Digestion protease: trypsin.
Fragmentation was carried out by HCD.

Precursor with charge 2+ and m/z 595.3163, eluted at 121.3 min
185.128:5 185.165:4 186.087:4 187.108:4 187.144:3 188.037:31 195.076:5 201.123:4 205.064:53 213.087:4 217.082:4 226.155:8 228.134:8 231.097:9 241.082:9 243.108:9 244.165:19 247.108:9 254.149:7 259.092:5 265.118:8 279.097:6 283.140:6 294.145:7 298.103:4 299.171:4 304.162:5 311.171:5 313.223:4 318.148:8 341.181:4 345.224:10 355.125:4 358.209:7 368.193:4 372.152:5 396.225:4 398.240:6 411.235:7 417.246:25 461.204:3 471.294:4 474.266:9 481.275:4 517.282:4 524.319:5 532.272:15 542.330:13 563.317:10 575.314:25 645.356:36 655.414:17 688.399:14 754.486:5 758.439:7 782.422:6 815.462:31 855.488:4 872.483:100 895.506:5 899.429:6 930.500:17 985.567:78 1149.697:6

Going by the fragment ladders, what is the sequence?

In neutral form, the 2+ precursor at m/z 595.3163 has a mass of 1188.618 Da.

For the y series, read from the C-terminus and start from water plus a proton (19.018):
y2 304.162: +285.144 = a gap (could be E + R, or V + W, in either order)
y3 417.246: +113.084 = L/I
y4 532.272: +115.026 = D
y5 645.356: +113.084 = L/I
y6 758.439: +113.083 = L/I
y7 815.462: +57.023 = G
y8 872.483: +57.021 = G
y9 985.567: +113.084 = L/I
Going from the last y ion to the whole peptide (MH+): 204.06 = a gap (could be C + T, or G + M(+15.99), in either order)

Here is the b series, read from the N-terminus and starting from a proton (1.007):
b2 205.064: +204.057 = a gap (could be C + T, or G + M(+15.99), in either order)
b3 318.148: +113.084 = L/I

Partial sequence: <gap 204.057>LGGLLDL<gap 285.144>. Read L as L or I.

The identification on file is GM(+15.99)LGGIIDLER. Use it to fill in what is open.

GM(+15.99) accounts for the 204.057 gap (calc. 204.057).
ER accounts for the 285.144 gap (calc. 285.144).
Peptide mass: 1188.617 Da (calculated).

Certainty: 0.99
Fragment assignments: b2 at 205.06, internal LGG at 228.13, b3-CH4SO at 254.15, y2 at 304.16, b4-CH4SO at 311.17, b3 at 318.15, b5-CH4SO at 368.19, y3 at 417.25, b6-CH4SO at 481.28, y4 at 532.27, parent-CH4SO 2+ at 563.32, y5 at 645.36, y6 at 758.44, y7 at 815.46, y8 at 872.48, y9 at 985.57